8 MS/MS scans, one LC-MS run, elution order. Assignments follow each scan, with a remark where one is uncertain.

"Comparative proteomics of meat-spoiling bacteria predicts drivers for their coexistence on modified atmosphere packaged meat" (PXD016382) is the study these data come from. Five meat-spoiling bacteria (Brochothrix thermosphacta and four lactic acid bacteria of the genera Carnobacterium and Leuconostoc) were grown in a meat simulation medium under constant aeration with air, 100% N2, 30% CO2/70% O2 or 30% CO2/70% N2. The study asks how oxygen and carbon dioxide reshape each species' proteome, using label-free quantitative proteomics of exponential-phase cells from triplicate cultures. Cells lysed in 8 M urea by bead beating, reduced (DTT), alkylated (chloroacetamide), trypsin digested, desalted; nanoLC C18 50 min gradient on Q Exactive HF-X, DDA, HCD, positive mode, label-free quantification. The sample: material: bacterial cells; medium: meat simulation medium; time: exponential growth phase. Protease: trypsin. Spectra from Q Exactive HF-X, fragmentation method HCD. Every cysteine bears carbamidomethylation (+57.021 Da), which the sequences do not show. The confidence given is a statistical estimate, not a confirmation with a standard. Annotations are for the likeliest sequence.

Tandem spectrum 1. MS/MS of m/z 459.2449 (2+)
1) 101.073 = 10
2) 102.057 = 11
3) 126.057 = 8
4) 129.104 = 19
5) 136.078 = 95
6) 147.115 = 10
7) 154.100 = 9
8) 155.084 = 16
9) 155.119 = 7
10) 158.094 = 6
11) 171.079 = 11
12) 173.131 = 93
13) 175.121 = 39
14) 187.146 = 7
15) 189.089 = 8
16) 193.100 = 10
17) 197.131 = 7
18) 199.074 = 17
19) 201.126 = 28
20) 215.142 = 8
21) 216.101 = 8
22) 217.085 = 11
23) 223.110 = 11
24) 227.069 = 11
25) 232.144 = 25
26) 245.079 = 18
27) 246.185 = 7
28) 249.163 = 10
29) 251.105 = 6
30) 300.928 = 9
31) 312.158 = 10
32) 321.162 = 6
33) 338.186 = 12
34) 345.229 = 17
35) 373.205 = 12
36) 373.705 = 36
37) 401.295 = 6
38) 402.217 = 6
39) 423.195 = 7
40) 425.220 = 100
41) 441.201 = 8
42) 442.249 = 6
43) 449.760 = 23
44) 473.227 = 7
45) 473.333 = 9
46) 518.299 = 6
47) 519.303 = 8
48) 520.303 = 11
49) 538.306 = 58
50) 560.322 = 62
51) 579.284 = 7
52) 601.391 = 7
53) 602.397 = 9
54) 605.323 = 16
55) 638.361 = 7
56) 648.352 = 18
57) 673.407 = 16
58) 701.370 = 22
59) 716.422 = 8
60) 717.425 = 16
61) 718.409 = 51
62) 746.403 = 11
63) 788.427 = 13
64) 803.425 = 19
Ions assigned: 175.121 -> y1, 232.144 -> y2, 345.229 -> y3, 560.322 -> y5, 673.407 -> y6, 245.079 -> b2, 158.094 -> y1-NH3, 442.249 -> y4-NH3, 227.069 -> b2-H2O, 441.201 -> b4-H2O, 102.057 -> a1, 217.085 -> a2
Match: EDITNIGR
Confidence: high
Chemical formula: C37H64N12O15
Neutral mass: 916.475 Da
Residues whose order the peaks leave open: E1-D2, T4-N5

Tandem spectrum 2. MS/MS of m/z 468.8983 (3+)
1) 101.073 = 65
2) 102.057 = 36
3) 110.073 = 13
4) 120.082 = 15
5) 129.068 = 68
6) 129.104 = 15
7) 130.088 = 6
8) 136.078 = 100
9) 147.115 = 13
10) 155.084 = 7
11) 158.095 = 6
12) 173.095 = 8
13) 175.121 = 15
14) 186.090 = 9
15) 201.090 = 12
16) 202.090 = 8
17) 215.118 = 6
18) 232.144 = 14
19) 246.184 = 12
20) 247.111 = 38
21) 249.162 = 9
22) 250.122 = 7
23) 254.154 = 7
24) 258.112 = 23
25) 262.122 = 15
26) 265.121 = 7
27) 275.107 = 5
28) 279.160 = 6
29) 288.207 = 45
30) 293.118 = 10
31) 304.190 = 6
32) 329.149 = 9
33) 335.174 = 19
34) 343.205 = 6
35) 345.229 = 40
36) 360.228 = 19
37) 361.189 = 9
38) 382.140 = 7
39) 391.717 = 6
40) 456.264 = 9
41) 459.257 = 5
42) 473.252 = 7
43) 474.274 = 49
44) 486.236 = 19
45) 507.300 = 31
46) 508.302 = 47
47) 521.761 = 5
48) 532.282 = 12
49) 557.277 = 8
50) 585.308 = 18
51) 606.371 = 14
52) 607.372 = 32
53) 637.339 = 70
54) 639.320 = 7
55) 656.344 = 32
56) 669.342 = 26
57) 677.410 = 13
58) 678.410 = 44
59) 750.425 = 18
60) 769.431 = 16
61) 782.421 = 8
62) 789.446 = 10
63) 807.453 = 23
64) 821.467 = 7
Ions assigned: -
Match: no confident match
Neutral mass: 1403.673 Da

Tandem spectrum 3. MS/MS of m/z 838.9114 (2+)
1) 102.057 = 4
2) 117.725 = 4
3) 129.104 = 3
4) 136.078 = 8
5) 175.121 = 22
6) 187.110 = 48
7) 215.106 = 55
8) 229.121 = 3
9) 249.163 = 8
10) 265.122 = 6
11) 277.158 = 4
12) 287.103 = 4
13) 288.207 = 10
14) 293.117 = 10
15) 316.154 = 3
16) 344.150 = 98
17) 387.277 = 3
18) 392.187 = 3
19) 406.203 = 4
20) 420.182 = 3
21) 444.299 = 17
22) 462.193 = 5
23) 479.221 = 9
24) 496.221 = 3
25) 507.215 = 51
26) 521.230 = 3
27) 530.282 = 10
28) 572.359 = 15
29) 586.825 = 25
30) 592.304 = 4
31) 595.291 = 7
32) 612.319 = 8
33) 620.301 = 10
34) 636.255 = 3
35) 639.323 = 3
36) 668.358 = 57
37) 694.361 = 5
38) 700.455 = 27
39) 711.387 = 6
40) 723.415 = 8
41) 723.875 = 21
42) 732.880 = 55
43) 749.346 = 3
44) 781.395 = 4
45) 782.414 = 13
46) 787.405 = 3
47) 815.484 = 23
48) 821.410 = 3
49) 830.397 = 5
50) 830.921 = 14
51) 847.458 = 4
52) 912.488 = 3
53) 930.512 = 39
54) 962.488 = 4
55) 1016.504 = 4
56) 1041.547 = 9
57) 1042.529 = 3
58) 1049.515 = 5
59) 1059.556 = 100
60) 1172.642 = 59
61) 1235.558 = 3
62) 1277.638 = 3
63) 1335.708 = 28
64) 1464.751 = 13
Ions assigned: -
Match: unidentified
Neutral mass: 1675.808 Da

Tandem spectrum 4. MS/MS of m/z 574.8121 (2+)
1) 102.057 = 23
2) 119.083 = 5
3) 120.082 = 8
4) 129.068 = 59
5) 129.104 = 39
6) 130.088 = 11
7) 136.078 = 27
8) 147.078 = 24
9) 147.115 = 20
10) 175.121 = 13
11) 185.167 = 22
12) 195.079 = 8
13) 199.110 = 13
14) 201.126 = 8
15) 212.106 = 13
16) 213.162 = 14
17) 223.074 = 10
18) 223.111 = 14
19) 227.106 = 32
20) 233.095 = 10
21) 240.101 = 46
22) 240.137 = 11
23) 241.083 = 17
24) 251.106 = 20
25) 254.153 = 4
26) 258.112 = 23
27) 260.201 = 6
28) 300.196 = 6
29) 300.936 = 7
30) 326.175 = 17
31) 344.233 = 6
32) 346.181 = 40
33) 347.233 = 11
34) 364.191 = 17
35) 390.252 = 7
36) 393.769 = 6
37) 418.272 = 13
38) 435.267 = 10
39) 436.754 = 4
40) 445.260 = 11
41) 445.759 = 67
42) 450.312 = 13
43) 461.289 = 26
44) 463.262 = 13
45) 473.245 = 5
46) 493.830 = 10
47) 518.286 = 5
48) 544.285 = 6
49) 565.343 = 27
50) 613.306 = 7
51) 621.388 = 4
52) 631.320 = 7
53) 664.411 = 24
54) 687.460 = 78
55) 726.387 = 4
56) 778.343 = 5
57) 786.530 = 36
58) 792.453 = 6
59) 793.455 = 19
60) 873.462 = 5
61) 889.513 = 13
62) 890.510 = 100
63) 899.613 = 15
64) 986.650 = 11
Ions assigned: -
Match: not identified
Neutral mass: 1147.610 Da

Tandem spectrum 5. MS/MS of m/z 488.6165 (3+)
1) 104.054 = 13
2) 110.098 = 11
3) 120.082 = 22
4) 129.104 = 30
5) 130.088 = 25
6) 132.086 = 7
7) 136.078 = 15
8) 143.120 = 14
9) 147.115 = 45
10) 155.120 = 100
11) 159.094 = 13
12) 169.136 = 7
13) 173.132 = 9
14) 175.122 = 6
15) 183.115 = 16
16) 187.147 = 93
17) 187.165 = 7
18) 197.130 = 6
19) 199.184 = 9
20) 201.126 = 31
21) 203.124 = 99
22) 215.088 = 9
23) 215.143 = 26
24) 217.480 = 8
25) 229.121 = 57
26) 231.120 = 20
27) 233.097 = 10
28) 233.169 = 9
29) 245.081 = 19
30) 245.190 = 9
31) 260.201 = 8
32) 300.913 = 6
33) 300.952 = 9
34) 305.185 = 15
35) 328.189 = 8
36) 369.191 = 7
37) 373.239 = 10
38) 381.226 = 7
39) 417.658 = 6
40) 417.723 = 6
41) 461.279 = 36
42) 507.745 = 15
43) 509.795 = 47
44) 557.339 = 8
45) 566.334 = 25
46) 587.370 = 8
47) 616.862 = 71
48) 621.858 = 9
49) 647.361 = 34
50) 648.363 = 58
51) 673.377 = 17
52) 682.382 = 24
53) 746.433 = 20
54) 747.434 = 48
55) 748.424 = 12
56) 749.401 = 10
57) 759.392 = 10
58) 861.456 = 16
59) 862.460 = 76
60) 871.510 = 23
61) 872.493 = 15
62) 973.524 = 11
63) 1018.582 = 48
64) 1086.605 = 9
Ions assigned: -
Match: none found
Neutral mass: 1462.828 Da

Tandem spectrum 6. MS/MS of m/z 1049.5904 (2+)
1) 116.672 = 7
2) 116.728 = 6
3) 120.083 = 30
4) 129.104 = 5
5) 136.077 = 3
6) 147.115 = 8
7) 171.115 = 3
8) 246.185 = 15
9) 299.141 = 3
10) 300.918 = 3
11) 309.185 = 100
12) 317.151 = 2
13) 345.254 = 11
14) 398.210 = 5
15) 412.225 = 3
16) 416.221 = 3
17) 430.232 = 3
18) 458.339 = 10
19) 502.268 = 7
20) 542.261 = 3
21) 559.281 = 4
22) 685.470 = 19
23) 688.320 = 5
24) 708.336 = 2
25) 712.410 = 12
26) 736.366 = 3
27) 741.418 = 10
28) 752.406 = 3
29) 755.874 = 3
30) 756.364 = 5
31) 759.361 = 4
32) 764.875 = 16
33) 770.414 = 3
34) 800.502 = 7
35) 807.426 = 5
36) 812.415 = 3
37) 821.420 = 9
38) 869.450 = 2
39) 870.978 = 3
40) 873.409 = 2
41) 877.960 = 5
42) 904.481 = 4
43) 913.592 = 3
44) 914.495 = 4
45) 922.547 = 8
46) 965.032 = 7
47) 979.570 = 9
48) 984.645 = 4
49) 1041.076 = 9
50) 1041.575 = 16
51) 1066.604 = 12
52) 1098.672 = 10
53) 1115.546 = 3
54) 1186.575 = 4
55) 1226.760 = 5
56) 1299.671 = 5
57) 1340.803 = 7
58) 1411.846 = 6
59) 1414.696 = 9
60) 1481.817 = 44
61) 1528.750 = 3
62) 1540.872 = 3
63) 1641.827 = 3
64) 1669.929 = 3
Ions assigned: -
Match: unidentified
Neutral mass: 2097.166 Da

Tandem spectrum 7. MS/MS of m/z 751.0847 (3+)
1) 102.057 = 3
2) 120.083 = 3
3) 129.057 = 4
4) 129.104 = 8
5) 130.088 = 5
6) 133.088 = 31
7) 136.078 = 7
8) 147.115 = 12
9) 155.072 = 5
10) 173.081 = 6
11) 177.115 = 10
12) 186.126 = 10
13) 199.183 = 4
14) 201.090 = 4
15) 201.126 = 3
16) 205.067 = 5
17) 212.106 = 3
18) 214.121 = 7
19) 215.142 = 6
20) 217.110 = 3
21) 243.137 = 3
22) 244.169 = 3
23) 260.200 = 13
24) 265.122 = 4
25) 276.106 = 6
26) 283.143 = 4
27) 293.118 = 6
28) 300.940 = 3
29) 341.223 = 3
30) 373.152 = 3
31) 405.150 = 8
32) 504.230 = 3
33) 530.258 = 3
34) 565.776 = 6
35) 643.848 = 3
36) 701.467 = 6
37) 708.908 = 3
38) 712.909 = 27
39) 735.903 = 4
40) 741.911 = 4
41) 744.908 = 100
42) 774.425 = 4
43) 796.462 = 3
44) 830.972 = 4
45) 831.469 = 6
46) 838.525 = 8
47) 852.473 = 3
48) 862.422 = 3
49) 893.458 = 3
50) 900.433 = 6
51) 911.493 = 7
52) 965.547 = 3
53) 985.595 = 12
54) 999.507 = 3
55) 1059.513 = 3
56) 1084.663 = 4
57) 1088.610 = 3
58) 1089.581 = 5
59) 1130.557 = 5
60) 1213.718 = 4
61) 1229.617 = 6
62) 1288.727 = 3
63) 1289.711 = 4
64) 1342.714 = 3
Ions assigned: -
Match: no confident match
Neutral mass: 2250.232 Da

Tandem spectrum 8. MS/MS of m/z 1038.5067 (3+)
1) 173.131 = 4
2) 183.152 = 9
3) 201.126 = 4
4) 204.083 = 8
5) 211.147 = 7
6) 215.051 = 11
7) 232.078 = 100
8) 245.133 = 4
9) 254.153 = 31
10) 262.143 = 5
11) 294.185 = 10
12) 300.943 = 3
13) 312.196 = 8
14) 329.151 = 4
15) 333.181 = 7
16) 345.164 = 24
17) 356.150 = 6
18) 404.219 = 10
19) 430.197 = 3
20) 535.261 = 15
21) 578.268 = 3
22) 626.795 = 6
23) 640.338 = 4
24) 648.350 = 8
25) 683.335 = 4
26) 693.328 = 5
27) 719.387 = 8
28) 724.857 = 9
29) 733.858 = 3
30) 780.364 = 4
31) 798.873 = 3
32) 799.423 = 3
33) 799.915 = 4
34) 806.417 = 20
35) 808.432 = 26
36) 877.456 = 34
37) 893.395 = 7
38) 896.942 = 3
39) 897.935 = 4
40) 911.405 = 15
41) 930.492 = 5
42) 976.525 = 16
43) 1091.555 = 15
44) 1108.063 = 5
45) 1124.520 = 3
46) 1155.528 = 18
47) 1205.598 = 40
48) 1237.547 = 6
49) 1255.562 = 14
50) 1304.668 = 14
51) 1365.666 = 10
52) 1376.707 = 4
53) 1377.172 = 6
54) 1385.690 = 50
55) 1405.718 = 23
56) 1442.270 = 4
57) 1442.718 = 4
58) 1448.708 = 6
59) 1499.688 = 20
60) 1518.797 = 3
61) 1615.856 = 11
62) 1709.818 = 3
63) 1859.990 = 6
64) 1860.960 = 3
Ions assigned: -
Match: not identified
Neutral mass: 3112.498 Da